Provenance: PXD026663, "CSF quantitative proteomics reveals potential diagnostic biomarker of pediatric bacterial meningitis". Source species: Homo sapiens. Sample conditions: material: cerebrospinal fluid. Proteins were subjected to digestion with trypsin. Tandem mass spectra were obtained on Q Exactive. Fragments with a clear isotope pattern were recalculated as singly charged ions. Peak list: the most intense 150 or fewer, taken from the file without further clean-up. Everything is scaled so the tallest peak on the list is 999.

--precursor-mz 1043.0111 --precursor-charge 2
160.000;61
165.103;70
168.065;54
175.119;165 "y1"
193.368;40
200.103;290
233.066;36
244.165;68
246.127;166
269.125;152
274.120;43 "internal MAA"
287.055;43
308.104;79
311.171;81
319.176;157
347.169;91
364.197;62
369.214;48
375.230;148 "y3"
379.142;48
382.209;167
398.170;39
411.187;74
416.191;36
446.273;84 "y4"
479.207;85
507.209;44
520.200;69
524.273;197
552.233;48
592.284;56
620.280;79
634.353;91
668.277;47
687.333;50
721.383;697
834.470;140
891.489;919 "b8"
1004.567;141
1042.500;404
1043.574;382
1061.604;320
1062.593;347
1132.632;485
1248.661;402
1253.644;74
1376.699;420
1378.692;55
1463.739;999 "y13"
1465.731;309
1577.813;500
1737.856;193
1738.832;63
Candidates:
1. (pyro)-QPRAWGVLWC(cam)MAAEALSR, fairly high
Modified residues: cyclisation to pyroglutamate on the N-terminus and carbamidomethylation on C10
Elemental formula: C93H141N27O24S2
Precursor mass error: -0.4 ppm
Share of listed intensity explained: 24%
Backbone bonds with an ion: 5 of 17
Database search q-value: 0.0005
Protein: Membrane-associated tyrosine- and threonine-specific cdc2-inhibitory kinase (PKMYT1, Q99640)
Position in protein: 361-378
Taxon: Homo sapiens
Residues the ladder does not order: Q1-W5, G6-L8, W9-E14, L16-S17